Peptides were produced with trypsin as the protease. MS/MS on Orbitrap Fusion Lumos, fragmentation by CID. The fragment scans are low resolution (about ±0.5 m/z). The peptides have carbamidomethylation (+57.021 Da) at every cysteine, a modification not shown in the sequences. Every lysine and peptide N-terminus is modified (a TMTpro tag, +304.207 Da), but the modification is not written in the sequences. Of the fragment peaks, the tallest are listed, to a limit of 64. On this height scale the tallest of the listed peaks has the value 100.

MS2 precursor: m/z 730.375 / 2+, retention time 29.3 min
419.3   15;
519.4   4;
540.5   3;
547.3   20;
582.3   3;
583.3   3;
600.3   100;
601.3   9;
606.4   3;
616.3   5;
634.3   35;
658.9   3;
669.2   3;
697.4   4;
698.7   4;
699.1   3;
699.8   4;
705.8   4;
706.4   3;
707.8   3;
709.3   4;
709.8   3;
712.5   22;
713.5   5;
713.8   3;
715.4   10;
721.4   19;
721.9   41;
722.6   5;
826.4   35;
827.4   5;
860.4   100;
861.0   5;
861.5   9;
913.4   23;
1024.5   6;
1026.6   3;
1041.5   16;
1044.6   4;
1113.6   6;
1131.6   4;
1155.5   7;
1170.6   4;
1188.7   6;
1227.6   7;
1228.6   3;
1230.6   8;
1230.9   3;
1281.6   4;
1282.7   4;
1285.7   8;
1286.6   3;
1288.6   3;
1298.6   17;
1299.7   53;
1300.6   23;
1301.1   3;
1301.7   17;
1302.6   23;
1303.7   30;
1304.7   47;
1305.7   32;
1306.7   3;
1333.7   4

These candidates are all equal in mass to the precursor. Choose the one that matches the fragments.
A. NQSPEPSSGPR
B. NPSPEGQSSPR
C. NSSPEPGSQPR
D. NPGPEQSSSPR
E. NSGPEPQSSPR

Chosen: A (NQSPEPSSGPR).

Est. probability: 99%
Marked peaks: 860.4: b5, 600.3: y6, 634.3: b3, 826.4: y8, 913.4: y9, 547.3: b2, 721.4: precursor-H2O++, 1041.5: y10, 419.3: b1, 601.3: y6 isotope, 1285.7: b10, 1024.5: y10-NH3, 1188.7: b9, 1113.6: b8-H2O, 827.4: y8 isotope, 616.3: b3-H2O, 1044.6: b7, 1131.6: b8, 519.4: a2, 1170.6: b9-H2O, 1286.6: b10 isotope, 606.4: a3, 583.3: y6-NH3, 582.3: y6-H2O, 1026.6: b7-H2O